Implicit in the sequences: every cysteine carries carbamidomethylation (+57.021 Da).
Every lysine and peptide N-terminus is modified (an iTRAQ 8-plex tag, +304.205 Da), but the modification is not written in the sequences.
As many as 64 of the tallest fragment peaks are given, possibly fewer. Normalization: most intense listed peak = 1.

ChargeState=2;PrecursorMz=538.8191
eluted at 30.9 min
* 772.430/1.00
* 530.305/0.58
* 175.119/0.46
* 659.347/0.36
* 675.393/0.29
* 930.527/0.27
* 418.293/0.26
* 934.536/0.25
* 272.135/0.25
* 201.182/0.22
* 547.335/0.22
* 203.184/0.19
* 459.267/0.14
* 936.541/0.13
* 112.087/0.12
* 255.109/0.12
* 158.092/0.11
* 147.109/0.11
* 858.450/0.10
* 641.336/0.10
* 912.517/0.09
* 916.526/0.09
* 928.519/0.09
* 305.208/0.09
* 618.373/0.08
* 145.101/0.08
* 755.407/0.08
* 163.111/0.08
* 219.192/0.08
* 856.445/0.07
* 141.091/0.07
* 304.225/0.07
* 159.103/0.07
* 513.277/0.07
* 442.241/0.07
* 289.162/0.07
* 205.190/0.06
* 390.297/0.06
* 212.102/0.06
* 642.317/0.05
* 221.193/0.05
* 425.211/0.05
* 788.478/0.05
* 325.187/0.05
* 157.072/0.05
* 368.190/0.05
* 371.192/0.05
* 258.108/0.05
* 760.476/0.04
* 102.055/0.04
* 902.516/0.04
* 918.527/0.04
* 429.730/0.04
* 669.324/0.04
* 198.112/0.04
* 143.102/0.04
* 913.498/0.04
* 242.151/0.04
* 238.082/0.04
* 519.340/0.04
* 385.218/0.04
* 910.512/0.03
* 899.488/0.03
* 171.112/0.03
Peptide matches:
- LEAGLNR	very strong
Formula: C39[13C]7H81N14[15N]O14
Theoretical neutral mass: 1075.6293 Da
Error: -5.2 ppm
Bonds covered: 6 of 6
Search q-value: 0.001
Protein: Guanine nucleotide-binding protein subunit gamma (GNG5, A0A452ETY3)
Position in protein: 19-25
Precursor neutral mass: 1075.624 Da
Ion assignments:
102.055 → immonium E
112.087 → immonium R-NH3
158.092 → y1-NH3+
171.112 → internal GL
175.119 → y1+
242.151 → internal AGL
258.108 → internal EAG
272.135 → y2-NH3+
289.162 → y2+
371.192 → internal EAGL
385.218 → y3-NH3+
390.297 → a1+
418.293 → b1+
442.241 → y4-NH3+
459.267 → y4+
513.277 → y5-NH3+
519.340 → a2+
530.305 → y5+
547.335 → b2+
618.373 → b3+
641.336 → y6-H2O+
642.317 → y6-NH3+
659.347 → y6+
675.393 → b4+
788.478 → b5+
902.516 → b6+

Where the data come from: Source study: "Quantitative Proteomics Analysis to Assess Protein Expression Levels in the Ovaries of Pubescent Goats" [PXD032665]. The material is from Capra hircus. Conditions of this sample: strain: Anhui white goat; material: ovary; itraq mix: prepubertal and pubertal ovaries. Protease: trypsin. The mass spectrometer was Q Exactive HF.